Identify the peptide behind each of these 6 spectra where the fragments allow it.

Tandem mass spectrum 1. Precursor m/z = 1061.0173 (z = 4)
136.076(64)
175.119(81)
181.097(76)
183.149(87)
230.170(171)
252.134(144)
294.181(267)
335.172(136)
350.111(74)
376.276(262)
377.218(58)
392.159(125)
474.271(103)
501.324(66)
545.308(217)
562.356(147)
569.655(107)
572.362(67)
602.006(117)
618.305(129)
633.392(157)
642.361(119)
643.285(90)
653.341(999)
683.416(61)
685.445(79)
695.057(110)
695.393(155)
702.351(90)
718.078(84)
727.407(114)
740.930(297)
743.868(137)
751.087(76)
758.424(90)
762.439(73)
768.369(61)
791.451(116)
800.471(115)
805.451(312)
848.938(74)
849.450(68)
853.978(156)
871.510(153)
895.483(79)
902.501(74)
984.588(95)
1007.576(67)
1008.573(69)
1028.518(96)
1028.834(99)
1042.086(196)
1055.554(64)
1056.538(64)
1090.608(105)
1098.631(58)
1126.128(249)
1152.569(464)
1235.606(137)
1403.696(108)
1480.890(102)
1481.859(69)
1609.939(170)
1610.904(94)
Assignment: no reliable match

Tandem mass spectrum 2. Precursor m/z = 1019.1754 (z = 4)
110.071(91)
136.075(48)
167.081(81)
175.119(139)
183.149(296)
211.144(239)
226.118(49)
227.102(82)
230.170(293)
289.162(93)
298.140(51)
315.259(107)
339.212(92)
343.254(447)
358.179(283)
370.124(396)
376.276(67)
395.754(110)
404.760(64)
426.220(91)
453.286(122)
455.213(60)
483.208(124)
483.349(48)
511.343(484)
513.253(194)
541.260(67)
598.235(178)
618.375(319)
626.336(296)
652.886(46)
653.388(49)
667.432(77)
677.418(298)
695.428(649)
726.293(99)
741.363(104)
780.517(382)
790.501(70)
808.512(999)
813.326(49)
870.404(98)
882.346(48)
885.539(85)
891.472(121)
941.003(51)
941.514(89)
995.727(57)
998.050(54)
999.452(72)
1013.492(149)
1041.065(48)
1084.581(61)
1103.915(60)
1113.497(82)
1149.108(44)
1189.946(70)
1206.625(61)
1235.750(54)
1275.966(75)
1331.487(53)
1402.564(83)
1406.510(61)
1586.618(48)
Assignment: no confident match

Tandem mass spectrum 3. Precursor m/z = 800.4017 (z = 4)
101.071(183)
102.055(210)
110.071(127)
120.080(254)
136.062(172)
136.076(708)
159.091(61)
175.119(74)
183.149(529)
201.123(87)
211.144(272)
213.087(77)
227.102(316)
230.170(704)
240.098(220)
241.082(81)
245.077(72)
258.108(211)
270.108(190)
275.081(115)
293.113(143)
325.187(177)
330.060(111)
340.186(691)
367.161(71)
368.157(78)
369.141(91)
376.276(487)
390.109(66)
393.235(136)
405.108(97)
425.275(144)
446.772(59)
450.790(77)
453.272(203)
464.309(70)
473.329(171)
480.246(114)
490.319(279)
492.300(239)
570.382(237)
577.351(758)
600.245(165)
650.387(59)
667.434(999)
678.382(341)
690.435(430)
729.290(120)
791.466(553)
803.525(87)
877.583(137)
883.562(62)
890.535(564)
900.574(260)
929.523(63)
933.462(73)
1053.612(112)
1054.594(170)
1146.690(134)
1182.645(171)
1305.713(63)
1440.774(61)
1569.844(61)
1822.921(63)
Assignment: unidentified

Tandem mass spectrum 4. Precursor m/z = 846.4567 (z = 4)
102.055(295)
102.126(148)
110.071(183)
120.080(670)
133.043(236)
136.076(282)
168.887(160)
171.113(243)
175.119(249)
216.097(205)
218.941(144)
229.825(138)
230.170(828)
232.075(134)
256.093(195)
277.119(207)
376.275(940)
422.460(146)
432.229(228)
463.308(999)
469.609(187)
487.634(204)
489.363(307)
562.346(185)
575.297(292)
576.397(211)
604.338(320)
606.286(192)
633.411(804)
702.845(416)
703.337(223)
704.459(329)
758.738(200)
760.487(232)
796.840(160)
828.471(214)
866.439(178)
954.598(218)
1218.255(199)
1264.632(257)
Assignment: (+229.16)-DSTS(+79.97)SVNEAHK(+229.16)K(+229.16)GQQEGAGAGSIK(+229.16)
Conf.: uncertain, 40%
Close rivals: (+229.16)-DST(+79.97)SSVNEAHK(+229.16)K(+229.16)GQQEGAGAGSIK(+229.16) (outside chance, 25%); (+229.16)-DSTSS(+79.97)VNEAHK(+229.16)K(+229.16)GQQEGAGAGSIK(+229.16) (outside chance, 20%)
From protein: RCG24066 (rCG_24066, A6JST5)
Identified fragments under the best match: 102.055 imm(E) | 110.071 imm(H) | 216.097 internal AGS | 230.170 whole tag | 376.275 y1 | 432.229 b2 | 489.363 y2 | 576.397 y3 | 633.411 y4 | 704.459 y5

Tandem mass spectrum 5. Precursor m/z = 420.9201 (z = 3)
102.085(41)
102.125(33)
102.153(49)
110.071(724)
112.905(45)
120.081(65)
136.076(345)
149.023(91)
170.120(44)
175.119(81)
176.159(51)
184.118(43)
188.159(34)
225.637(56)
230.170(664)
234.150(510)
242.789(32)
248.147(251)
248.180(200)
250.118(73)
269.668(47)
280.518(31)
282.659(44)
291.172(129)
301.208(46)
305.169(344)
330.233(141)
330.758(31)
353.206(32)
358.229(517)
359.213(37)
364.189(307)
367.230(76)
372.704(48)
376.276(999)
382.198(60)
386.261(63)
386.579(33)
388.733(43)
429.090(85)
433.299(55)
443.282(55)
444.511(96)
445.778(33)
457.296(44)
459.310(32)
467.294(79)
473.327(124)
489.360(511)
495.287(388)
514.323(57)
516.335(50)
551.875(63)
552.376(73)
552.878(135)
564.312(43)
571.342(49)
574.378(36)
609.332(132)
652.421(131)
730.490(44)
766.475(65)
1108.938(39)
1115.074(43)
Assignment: unassigned

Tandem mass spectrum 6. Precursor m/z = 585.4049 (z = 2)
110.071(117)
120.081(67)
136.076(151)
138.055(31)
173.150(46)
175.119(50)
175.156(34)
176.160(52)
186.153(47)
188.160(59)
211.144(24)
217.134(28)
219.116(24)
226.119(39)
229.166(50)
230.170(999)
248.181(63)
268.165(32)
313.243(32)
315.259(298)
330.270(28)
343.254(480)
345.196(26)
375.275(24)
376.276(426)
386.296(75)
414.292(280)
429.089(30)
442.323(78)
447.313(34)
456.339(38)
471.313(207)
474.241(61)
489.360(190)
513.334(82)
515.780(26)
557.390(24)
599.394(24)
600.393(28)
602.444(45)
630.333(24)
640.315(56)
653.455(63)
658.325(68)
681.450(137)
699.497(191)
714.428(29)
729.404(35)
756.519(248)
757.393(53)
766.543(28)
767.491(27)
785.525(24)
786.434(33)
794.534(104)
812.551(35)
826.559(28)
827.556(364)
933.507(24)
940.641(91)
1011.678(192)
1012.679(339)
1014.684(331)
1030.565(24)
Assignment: (+229.16)-LAGPLLK(+229.16)
Conf.: probable, 90%
Close rivals: none close
PTMs: a TMT 6/10/11-plex tag on the N-terminus and a TMT 6/10/11-plex tag on K7; Calculated monoisotopic mass: 1168.7949 Da; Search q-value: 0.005; From protein: Delta-1-pyrroline-5-carboxylate synthase (Aldh18a1, A0A8I6AAN3)
Identified fragments: 211.144 internal PL | 226.119 internal AGP | 230.170 whole tag | 268.165 internal GPL | 315.259 a1 | 343.254 b1 | 376.276 y1 | 386.296 a2 | 414.292 b2 | 471.313 b3 | 489.360 y2 | 602.444 y3 | 653.455 a5 | 681.450 b5 | 699.497 y4 | 756.519 y5 | 766.543 a6 | 794.534 b6 | 827.556 y6

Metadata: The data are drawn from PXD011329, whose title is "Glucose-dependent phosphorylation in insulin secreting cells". The material is from Rattus norvegicus. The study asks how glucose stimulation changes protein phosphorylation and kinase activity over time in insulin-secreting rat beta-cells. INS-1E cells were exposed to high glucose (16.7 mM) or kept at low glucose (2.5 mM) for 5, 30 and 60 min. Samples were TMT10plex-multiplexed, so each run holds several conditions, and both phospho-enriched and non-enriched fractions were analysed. Enzyme used for proteolysis: trypsin. Data were collected on LTQ Orbitrap Elite.